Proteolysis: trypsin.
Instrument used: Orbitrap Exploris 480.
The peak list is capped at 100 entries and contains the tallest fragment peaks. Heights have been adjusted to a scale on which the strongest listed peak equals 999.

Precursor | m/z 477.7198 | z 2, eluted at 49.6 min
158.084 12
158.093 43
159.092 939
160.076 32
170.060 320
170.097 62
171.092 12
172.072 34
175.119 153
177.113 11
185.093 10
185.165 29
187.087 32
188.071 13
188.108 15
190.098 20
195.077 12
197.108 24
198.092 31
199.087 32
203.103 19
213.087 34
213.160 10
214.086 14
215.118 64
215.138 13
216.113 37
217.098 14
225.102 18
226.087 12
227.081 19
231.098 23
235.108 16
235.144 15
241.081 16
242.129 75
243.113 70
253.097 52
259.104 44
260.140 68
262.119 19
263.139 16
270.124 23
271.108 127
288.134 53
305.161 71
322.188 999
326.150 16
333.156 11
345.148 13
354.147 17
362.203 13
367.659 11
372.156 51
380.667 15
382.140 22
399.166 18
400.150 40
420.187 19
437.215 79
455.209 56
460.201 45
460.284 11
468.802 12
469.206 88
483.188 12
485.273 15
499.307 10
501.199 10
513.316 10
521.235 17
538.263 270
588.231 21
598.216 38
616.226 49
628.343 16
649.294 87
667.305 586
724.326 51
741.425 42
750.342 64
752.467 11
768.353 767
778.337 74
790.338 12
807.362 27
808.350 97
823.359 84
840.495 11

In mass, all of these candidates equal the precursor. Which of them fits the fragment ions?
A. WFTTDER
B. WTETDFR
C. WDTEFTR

B, WTETDFR.

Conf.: firm, 99%
Identified fragments:
322.188 → y_2
159.092 → imm. W
768.353 → y_6
667.305 → y_5
538.263 → y_4
175.119 → y_1
469.206 → prec-NH3²⁺
649.294 → y_5-H2O
437.215 → y_3
305.161 → y_2-NH3
260.140 → a_2
750.342 → y_6-H2O
288.134 → b_2
158.093 → y_1-NH3
213.087 → internal-TE-H2O
231.098 → internal-TE
270.124 → b_2-H2O
420.187 → y_3-NH3
203.103 → internal-TE-CO
399.166 → b_3-H2O
521.235 → y_4-NH3